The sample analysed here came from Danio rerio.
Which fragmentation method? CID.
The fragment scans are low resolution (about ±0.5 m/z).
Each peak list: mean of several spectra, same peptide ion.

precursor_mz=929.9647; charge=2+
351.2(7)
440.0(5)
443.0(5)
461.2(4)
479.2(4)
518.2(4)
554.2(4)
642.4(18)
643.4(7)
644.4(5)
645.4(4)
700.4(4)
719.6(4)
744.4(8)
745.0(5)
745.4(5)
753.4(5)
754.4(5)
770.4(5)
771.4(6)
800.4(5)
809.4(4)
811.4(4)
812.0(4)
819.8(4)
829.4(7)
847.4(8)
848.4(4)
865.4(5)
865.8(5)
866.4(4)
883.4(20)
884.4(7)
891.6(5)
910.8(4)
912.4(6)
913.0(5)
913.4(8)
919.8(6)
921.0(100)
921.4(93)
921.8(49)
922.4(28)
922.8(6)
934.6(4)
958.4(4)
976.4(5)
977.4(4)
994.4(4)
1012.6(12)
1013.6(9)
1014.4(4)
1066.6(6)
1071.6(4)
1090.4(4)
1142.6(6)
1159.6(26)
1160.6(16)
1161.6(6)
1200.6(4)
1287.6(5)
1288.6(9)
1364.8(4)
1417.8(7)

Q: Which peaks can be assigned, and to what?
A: 351.2 is y3, 461.2 is y4-H2O, 479.2 is y4, 554.2 is b5-H2O, 642.4 is y5, 643.4 is y5 isotope, 700.4 is b6, 744.4 is y12++, 753.4 is y6-NH3, 770.4 is y6, 829.4 is b7-H2O, 847.4 is b7, 848.4 is b7 isotope, 883.4 is y7, 884.4 is y7 isotope, 921.0 is precursor-H2O++, 958.4 is b8-H2O, 976.4 is b8, 1012.6 is y8, 1013.6 is y8 isotope, 1071.6 is b9-H2O, 1142.6 is y9-NH3, 1159.6 is y9, 1160.6 is y9 isotope, 1200.6 is b10-NH3, 1287.6 is y10

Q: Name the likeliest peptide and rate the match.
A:
1. ELEAEKFELQYQFGK, 99%

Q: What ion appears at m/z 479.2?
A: That's y4 at m/z 479.2, in other words the last 4 residues (QFGK), charge 1+.

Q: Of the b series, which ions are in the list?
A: b6, b7 and b8.

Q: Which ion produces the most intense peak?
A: The peak at m/z 921.0 is precursor-H2O++: the whole peptide after loss of water.

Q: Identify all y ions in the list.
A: y3, y4, y5, y6, y7, y8, y9, y10 and y12.